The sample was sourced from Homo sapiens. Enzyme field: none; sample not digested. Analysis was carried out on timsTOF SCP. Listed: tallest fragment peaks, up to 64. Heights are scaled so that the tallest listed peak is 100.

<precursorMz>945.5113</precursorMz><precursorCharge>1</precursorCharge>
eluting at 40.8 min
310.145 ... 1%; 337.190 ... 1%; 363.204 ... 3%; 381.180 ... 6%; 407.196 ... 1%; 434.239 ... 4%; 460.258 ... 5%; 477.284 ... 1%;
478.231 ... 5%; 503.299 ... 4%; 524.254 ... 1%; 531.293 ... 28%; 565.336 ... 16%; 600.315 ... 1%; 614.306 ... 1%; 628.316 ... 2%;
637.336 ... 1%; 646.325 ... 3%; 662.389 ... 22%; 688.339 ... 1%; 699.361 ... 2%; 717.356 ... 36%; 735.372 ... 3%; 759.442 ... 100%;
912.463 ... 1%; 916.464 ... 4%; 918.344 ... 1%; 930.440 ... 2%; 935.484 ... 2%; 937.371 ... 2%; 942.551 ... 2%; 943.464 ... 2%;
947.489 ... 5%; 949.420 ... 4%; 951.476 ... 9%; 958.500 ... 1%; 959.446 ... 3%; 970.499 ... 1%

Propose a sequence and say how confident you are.
#1 DAPPPPAAPL (prob. 99%)

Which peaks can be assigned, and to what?
y6 at 565.336, y7 at 662.389, y8 at 759.442, b4 at 381.180, b5 at 478.231, b7 at 646.325, b8 at 717.356, b7-H2O at 628.316, internal-PPAA at 337.190, internal-APPP at 363.204, internal-PPPAA at 434.239, internal-PPPPA at 460.258, internal-PPPPAA at 531.293

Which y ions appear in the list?
y6, y7 and y8.

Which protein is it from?
Sortilin (SORT1, Q99523), residues 38 to 47.

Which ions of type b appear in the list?
b4, b5, b7 and b8.

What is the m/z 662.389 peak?
m/z 662.389 is assigned as y7, that is, the last 7 residues (PPPAAPL), charge 1+.